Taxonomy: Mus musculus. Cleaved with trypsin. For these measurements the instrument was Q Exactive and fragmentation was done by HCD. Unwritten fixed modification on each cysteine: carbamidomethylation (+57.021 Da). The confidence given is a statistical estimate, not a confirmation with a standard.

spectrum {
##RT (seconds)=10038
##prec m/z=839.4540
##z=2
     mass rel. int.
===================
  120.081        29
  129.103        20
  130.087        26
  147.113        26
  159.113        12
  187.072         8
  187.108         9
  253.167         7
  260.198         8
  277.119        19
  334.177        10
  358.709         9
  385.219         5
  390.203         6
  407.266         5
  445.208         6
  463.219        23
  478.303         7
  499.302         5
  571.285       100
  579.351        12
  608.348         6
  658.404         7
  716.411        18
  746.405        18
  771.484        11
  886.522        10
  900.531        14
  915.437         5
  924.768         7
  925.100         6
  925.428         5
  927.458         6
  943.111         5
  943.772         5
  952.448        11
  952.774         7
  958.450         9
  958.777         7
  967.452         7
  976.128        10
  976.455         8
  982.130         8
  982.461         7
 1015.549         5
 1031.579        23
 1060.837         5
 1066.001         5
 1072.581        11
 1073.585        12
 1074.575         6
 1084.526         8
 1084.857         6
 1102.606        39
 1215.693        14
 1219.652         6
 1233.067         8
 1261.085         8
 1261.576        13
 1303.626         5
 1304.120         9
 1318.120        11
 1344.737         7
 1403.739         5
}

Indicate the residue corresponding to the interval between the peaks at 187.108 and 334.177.
Between the peaks lies a gap of 147.069, matching phenylalanine (F), for which the residue mass is 147.068.

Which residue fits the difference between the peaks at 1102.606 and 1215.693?
The gap equals 113.087 and corresponds to leucine or isoleucine (L/I), which has a residue mass of 113.084.

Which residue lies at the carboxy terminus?
The residue is lysine (K).

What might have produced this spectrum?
{"SVFEIAMELNRLQK": 0.99}

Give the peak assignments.
mz,ion
1102.606,y(9)
120.081,imm(F)
130.087,y(1)-NH3
147.113,y(1)
1031.579,y(8)
463.219,b(4)
129.103,y(1)-H2O
746.405,y(12)²⁺
900.531,y(7)
1215.693,y(10)
159.113,a(2)
771.484,y(6)
334.177,b(3)
187.108,b(2)
658.404,y(5)
1344.737,y(11)
608.348,y(10)²⁺
390.203,FEI internal
445.208,b(4)-H2O
1403.739,b(12)